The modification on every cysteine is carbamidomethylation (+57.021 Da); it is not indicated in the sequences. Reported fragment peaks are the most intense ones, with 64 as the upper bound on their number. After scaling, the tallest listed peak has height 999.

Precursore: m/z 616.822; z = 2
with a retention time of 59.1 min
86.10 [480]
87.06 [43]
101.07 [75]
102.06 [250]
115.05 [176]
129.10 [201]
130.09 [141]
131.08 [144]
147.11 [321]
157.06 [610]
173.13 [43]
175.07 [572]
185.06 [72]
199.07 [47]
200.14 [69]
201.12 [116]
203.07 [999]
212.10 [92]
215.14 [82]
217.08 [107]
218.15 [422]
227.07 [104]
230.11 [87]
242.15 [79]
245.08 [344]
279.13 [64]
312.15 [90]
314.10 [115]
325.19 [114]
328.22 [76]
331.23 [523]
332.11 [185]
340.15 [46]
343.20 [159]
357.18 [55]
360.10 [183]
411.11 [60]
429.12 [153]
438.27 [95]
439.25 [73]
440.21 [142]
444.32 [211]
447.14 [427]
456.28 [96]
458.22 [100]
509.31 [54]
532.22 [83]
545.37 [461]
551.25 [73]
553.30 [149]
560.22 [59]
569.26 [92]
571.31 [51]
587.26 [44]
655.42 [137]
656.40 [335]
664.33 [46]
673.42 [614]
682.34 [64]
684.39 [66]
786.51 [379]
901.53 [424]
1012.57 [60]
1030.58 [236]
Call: SDEDIQTILAK [0.99]
Mods: none; Elemental formula: C52H89N13O21; Matched intensity: 81%; Cleavages seen: 9 of 10; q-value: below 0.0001; Protein: DUF1129 domain-containing protein (IGS65_009185, A0AAX1K249); Location: 27-37; Organism: Streptococcus mutans; Measured neutral mass: 1231.629 Da; Stretches of unproven order: S1-D2
Fragment ions: imm L/I = 86.10; imm Q = 101.07; imm E = 102.06; y1-H2O+ = 129.10; y1-NH3+ = 130.09; y1+ = 147.11; a2+ = 175.07; b2-H2O+ = 185.06; y2-H2O+ = 200.14; y2-NH3+ = 201.12; b2+ = 203.07; int QT-H2O = 212.10; int TI = 215.14; int DE-CO = 217.08; y2+ = 218.15; int DE-H2O = 227.07; int QT = 230.11; int IQ = 242.15; int DE = 245.08; b3-H2O+ = 314.10; int IQT-H2O = 325.19; int TIL = 328.22; y3+ = 331.23; b3+ = 332.11; int IQT = 343.20; int DED = 360.10; b4-H2O+ = 429.12; y4+ = 444.32; b4+ = 447.14; int IQTI = 456.28; int DIQT = 458.22; a5+ = 532.22; y5+ = 545.37; b5+ = 560.22; y6-H2O+ = 655.42; y6-NH3+ = 656.40; y6+ = 673.42; y7+ = 786.51; y8+ = 901.53; y9-H2O+ = 1012.57; y9+ = 1030.58

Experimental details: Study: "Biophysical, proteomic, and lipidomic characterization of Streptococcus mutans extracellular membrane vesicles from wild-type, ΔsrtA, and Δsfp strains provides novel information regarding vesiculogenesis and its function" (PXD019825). Sample: Streptococcus mutans serotype C. Experimental condition: material: cytoplasmic membrane; medium: Terleckyj defined medium; genotype: wild type. The protein sample was treated with trypsin for digestion. The instrument in this experiment was Q Exactive HF.